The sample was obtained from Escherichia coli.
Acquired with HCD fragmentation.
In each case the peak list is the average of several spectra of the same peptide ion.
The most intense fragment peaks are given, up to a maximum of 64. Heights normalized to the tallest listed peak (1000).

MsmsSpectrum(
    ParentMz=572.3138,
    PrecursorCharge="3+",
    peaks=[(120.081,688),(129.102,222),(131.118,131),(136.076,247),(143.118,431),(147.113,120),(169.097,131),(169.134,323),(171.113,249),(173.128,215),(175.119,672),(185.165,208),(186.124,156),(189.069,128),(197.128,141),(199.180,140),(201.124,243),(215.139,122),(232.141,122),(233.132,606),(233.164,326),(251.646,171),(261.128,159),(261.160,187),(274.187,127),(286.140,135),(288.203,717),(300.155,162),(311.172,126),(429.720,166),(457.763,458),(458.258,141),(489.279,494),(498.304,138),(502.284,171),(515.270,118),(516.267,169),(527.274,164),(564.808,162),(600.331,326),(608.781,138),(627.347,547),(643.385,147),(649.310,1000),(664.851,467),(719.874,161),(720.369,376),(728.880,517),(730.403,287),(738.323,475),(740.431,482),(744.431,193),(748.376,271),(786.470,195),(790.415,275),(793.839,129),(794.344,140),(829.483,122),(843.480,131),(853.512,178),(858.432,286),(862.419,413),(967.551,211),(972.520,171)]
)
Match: KGALQEILNVC[Carbamidomethyl]SQVR (99%)
Chemical formula: C72H127N23O23S; Monoisotopic mass: 1713.9196 Da; Explained intensity: 32%; Cleavages seen: 10 of 14
Annotated peaks:
- b3-H2O 2+, 120.081
- b2-NH3, 169.097
- y1, 175.119
- b2, 186.124
- y2, 274.187
- y4, 489.279
- b5, 498.304
- b6, 627.347
- y5, 649.310
- b7, 740.431
- y6, 748.376
- b8, 853.512
- y7, 862.419
- b9, 967.551